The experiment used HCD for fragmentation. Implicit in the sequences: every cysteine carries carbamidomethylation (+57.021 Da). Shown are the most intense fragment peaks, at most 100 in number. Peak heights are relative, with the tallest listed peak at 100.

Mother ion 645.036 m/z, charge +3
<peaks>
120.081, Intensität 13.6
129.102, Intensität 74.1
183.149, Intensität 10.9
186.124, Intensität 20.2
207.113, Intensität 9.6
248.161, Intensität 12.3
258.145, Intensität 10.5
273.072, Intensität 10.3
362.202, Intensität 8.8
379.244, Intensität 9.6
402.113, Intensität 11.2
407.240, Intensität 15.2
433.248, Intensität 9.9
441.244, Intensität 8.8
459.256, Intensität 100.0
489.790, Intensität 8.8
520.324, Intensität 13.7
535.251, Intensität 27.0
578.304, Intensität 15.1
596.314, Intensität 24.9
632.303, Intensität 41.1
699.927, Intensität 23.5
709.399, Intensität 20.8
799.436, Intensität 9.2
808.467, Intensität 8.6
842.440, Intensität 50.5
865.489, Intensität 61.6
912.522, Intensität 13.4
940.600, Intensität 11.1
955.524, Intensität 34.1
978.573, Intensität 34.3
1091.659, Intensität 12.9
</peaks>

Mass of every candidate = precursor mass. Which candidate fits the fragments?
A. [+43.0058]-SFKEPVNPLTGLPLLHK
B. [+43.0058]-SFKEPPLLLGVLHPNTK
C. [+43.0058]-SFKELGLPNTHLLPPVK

Which one? B, [+43.0058]-SFKEPPLLLGVLHPNTK. Totals of matched b and y ions: 3 for A, 16 for B and 2 for C.

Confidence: confident
Peak annotations: y2 +TK (248.161), y3 +N (362.202), y4 +P (459.256), y5 +H (596.314), y6 +L (709.399), y7 +V (808.467), y8 +G (865.489), y8(2+) (433.248), y9 +L (978.573), y9(2+) (489.790), y10 +L (1091.659), y13(2+) +PPL (699.927), b4 (535.251), b5 +P (632.303), b7 +PL (842.440), b8 +L (955.524), y1-H2O (129.102), y4-H2O (441.244), y5-H2O (578.304), int. KE (258.145), int. GVLH (407.240), immonium F (120.081)